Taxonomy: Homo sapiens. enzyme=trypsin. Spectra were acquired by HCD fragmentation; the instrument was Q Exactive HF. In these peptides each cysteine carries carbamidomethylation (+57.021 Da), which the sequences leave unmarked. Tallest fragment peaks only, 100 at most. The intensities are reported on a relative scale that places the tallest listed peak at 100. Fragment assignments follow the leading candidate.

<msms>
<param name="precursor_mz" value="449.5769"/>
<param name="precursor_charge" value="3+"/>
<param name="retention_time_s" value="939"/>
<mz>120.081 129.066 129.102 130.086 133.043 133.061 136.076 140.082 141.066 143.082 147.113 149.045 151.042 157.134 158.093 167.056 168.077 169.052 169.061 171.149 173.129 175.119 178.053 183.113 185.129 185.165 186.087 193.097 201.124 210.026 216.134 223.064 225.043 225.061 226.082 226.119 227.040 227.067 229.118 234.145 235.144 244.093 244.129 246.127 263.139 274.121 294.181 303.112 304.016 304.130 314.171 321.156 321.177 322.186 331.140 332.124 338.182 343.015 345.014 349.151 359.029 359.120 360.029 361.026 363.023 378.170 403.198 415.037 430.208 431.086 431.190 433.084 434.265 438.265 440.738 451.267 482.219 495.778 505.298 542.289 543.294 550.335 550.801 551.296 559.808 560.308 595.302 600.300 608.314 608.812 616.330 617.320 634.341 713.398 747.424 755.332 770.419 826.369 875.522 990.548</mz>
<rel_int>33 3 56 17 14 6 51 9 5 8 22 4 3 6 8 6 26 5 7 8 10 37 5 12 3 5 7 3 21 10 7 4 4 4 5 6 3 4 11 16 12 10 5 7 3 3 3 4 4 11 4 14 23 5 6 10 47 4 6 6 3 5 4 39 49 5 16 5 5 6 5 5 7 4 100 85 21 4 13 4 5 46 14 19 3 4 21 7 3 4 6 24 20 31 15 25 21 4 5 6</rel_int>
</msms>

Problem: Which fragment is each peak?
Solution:
147.113,y1
234.145,y2
321.177,y3
434.265,y4
505.298,y5
634.341,y6
747.424,y7
875.522,y8
438.265,y8++
990.548,y9
495.778,y9++
559.808,y10++
617.320,y11++
229.118,b2
600.300,b5
129.102,y1-H2O
130.086,y1-NH3
216.134,y2-H2O
616.330,y6-H2O
550.801,y10-H2O++
551.296,y10-NH3++
608.314,y11-H2O++
608.812,y11-NH3++
201.124,a2
314.171,internal IEA
359.120,internal DQD
560.308,y10++ M+1

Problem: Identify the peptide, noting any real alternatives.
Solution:
1. LDQDKIEALSSK (high, 99%)

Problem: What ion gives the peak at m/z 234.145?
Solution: That's y2 at m/z 234.145, in other words the last 2 residues (SK), charge 1+.

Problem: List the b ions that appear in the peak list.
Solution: b2 and b5.

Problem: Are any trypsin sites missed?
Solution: It contains 1, located after K5.

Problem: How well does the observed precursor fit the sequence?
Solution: Calculation gives m/z 449.5769, hence an error of 0.0 ppm.